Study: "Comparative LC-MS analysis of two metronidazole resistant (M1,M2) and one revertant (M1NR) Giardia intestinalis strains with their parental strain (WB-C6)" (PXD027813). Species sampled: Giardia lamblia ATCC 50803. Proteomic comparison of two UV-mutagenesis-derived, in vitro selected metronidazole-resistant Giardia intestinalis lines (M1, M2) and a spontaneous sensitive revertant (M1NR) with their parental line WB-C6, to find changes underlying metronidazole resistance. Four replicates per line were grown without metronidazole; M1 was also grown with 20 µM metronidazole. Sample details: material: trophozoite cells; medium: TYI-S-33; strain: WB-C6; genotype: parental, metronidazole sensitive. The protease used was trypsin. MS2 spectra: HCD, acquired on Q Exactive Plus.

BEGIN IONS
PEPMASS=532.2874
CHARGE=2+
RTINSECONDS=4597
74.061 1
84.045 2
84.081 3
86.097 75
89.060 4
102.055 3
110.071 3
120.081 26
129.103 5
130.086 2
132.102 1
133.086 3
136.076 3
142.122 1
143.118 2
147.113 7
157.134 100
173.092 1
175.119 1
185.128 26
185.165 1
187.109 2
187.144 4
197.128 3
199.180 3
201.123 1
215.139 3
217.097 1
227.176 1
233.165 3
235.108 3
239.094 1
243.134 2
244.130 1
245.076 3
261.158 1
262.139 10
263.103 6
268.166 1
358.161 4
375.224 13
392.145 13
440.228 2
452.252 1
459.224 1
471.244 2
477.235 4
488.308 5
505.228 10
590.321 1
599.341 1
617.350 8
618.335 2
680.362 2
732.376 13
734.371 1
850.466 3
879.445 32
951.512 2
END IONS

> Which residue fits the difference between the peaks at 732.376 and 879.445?
The gap amounts to 147.069; the matching residue is phenylalanine (F) at residue mass 147.068.

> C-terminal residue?
K (lysine).

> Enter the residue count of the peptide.
The peptide has 9 residues.

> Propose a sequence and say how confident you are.
1. AIFDEIIDK: high

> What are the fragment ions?
a2 157.13, immonium L/I 86.10, y7 879.45, immonium F 120.08, b2 185.13, int(FDE) 392.15, y6 732.38, y3 375.22, int(IFDE) 505.23, y2 262.14, y5 617.35, y1 147.11, int(FD) 263.10, y4 488.31, y1-H2O 129.10, int(DEI) 358.16, immonium K-NH3 84.08, int(FD-CO) 235.11, int(EI-CO) 215.14, int(II-CO) 199.18, int(DE) 245.08, int(IF-CO) 233.17, immonium E 102.06, int(EI) 243.13, y7 2+ 440.23, y1-NH3 130.09, immonium E-H2O 84.05, int(DEII) 471.24, int(IF) 261.16, y2-H2O 244.13, y5-H2O 599.34, int(II) 227.18

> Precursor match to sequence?
The m/z calculates to 532.2871, so the error is +0.5 ppm.

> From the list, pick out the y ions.
y1, y2, y3, y4, y5, y6 and y7.